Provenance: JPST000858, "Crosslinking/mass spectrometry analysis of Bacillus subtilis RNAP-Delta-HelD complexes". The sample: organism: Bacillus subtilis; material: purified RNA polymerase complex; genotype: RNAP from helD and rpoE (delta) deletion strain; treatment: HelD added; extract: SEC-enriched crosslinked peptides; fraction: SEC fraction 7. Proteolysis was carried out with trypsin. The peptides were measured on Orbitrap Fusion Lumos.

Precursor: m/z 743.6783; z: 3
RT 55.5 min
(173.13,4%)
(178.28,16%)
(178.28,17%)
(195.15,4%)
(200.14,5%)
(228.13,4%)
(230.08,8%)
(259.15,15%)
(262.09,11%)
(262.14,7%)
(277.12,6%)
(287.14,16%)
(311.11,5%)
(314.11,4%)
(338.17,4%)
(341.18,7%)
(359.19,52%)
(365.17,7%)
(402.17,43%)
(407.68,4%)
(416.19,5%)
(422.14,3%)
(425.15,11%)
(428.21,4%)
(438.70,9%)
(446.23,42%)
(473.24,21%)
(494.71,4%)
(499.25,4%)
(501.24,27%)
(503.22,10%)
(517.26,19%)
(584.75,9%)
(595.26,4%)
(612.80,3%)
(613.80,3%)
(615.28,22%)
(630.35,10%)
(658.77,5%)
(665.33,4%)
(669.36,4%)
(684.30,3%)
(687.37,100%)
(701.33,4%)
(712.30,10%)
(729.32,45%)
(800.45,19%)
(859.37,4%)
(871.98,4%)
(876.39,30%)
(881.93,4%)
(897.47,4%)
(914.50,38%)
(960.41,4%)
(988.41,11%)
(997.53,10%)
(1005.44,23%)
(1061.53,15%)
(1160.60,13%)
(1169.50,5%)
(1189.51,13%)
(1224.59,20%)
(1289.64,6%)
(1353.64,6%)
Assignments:
200.14	NI-CO internal
228.13	NI internal
259.15	a2
262.09	M[Oxidation]N internal
262.14	y2
277.12	FE internal
287.14	b2
311.11	YM[Oxidation] internal
341.18	y3-H2O
359.19	y3
402.17	b3
425.15	YM[Oxidation]N internal
428.21	y4-H2O
446.23	y4
473.24	a4
499.25	y5-H2O
501.24	b4
517.26	y5
612.80	y11 2+
615.28	b5
630.35	y6
669.36	y7-H2O
687.37	y7
701.33	a6
712.30	b6-NH3
729.32	b6
800.45	y8
859.37	b7-NH3
876.39	b7
897.47	y9-NH3
914.50	y9
988.41	b8-NH3
997.53	y10-CH4SO
1005.44	b8
1061.53	y10
1160.60	y11-CH4SO
1224.59	y11
1289.64	y12-CH4SO
1353.64	y12
Peptide call: [Acetyl]-MLDVNNFEYM[Oxidation]NIGLASPDK - high
Modifications: acetylation on the N-terminus and oxidation on M10; Theoretical neutral mass: 2228.0130 Da; Precursor error: +0.1 ppm; Intensity explained: 81%; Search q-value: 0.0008; Residues whose order the peaks leave open: M1-L2, D18-K19